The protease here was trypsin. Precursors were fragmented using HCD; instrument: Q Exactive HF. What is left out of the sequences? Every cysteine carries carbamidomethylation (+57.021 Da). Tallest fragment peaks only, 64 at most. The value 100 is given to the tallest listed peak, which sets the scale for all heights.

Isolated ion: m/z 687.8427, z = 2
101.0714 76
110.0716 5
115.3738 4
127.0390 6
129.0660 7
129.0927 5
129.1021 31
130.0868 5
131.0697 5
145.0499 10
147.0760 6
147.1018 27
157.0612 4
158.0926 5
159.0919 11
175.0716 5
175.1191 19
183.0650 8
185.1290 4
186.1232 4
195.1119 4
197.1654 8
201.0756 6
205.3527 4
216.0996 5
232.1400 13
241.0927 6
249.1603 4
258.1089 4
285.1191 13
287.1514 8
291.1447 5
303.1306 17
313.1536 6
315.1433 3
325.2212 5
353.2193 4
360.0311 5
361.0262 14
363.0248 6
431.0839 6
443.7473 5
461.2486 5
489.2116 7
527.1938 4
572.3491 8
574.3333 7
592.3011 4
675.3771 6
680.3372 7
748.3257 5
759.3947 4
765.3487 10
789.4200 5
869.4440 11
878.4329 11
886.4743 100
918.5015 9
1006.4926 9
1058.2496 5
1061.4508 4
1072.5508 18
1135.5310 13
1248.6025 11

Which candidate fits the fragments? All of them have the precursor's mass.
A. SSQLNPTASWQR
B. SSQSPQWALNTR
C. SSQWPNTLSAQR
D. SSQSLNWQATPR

Final answer: C, SSQWPNTLSAQR. The b and y ion matches total 4 for A, 5 for B, 11 for C and 4 for D.

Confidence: 99%
Fragment ions: y8+ = 886.47; Imm-Q = 101.07; y1+ = 175.12; y9+ = 1072.55; b3+ = 303.13; b3-H2O+ = 285.12; y8-NH3+ = 869.44; Imm-W = 159.09; b4+ = 489.21; y5+ = 574.33; y6+ = 675.38; internal PNT = 313.15; a2+ = 147.08; b2+ = 175.07; y4+ = 461.25; y8++ = 443.75; y1-NH3+ = 158.09; y7+ = 789.42; b2-H2O+ = 157.06; y10-NH3++ = 592.30